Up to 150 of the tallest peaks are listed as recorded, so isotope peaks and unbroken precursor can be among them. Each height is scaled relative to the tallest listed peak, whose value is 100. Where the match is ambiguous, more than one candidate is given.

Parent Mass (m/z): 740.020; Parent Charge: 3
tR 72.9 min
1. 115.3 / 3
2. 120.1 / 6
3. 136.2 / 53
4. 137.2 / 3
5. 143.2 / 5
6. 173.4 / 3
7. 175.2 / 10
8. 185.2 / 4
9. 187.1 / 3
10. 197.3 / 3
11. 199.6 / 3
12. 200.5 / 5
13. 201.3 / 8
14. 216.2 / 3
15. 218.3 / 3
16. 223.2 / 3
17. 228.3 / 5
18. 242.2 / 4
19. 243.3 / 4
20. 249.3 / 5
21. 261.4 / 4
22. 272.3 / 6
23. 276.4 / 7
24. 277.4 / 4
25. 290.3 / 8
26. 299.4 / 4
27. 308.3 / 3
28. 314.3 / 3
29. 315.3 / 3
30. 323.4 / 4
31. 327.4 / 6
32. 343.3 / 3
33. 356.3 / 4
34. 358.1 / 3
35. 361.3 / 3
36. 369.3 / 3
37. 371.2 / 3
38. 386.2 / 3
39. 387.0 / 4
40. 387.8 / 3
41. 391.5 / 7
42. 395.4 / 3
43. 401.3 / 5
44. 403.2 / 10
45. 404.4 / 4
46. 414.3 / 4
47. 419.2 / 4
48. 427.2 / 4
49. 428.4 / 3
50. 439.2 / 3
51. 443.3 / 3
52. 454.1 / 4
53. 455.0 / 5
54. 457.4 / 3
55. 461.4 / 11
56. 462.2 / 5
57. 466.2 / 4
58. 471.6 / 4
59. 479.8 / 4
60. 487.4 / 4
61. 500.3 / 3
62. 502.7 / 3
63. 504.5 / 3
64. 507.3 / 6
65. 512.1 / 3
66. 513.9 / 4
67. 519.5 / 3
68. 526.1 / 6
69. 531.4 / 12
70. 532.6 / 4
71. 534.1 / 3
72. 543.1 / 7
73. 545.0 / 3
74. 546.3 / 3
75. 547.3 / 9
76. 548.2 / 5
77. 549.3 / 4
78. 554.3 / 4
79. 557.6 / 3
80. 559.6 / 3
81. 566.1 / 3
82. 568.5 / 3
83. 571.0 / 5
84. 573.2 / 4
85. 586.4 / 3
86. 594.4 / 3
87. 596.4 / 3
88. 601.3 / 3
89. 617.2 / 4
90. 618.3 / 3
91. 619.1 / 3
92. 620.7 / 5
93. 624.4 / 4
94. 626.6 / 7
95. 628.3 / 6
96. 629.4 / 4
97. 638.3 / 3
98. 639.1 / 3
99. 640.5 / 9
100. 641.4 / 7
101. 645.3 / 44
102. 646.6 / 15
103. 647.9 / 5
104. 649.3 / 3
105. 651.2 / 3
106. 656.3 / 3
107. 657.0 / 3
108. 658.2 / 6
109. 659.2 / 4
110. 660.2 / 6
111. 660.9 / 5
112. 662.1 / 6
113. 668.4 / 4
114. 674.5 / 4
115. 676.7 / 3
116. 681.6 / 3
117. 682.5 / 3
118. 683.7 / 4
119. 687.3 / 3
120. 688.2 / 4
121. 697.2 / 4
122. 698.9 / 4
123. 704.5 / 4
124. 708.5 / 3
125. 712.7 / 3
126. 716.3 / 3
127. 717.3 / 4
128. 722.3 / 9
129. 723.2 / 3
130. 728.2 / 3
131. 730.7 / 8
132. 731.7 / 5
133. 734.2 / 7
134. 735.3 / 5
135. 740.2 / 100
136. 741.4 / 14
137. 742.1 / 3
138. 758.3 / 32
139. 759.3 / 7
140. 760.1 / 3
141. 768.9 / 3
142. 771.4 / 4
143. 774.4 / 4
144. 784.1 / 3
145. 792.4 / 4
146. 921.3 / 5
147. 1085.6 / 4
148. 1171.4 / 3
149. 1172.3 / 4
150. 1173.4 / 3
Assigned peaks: 175.2 = y1, 290.3 = y2, 403.2 = y3, 531.4 = y4, 645.3 = y5, 758.3 = y6, 921.3 = y7, 461.4 = y7 2+, 543.1 = y8 2+, 143.2 = b2, 419.2 = b4, 547.3 = b5, 660.2 = b6, 774.4 = b7, 730.7 = b13 2+, 628.3 = y5-NH3, 401.3 = b4-H2O, 640.5 = b12-H2O 2+, 734.2 = prec-H2O 3+, 120.1 = immonium F, 136.2 = immonium Y, 532.6 = y4 13C, 759.3 = y6 13C
Likeliest peptide: AAEFQLNDSASYYLNQLDR (prob. 0.99)
Elemental formula: C97H144N26O34 | Calculated monoisotopic mass: 2217.0338 Da | Share of listed intensity explained: 31% | Backbone bonds with an ion: 13 of 18 | Precursor neutral mass: 2217.038 Da | Order not shown by the fragments: E3-F4, D8-S11

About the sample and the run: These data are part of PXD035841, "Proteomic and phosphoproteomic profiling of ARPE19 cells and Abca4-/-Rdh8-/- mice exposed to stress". Species in the dataset: Homo sapiens and Mus musculus. Experimental condition: genotype: Abca4-/-Rdh8-/- double knockout; material: retina. Proteins were subjected to digestion with trypsin. Tandem mass spectra were obtained on Orbitrap Fusion Lumos by means of HCD fragmentation. Fragment tolerance: 0.5 m/z.